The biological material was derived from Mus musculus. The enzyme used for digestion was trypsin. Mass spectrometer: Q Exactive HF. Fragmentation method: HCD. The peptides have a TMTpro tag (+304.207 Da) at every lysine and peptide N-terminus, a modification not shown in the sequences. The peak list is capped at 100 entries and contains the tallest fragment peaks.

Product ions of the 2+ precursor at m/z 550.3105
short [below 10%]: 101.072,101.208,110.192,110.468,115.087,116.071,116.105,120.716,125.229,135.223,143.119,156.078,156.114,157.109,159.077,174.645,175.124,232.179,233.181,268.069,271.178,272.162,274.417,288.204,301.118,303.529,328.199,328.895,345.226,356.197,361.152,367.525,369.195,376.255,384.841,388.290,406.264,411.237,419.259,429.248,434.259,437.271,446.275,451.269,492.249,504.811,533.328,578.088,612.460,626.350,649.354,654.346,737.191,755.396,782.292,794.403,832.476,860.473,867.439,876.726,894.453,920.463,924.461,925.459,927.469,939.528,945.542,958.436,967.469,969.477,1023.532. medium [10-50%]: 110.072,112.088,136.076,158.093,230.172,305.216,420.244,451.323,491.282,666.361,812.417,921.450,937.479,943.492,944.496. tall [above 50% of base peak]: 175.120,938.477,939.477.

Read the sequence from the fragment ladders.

The precursor ion at m/z 550.3105 carries charge 2+, so its neutral mass is 1098.606 Da.

Reading from the C-terminal end, the y series starts at water plus a proton (19.018):
y1 175.120: +156.102 = R
y2 288.204: +113.084 = L/I
y3 345.226: +57.022 = G
y4 446.275: +101.049 = T
y6 666.361: +220.086 = possibly G + Y
MH+ - last y ion: 433.25 = E with the terminal +304.21

Here is the b series, read from the N-terminus and starting from a proton (1.007):
b1 434.259: +433.252 = E with the terminal +304.21
b2 491.282: +57.023 = G
b3 654.346: +163.064 = Y
b4 755.396: +101.050 = T
b5 812.417: +57.021 = G
MH+ - H2O - last b ion: 269.19 = possibly L/I + R

The matching peptide is EGYTGLR; 1098.599 Da is its calculated mass. The ladders do not distinguish L from I.

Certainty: 99%
Ions assigned:
imm R-NH3: 112.088
imm Y: 136.076
y(1)-H2O: 157.109
y(1)-NH3: 158.093
y(1): 175.120
y(2)-NH3: 271.178
TGL internal: 272.162
y(2): 288.204
tag ion: 305.216
y(3)-NH3: 328.199
y(3): 345.226
a(1): 406.264
y(4)-NH3: 429.248
b(1): 434.259
y(4): 446.275
b(2): 491.282
a(3): 626.350
b(3): 654.346
y(6): 666.361
b(4): 755.396
b(5)-H2O: 794.403
b(5): 812.417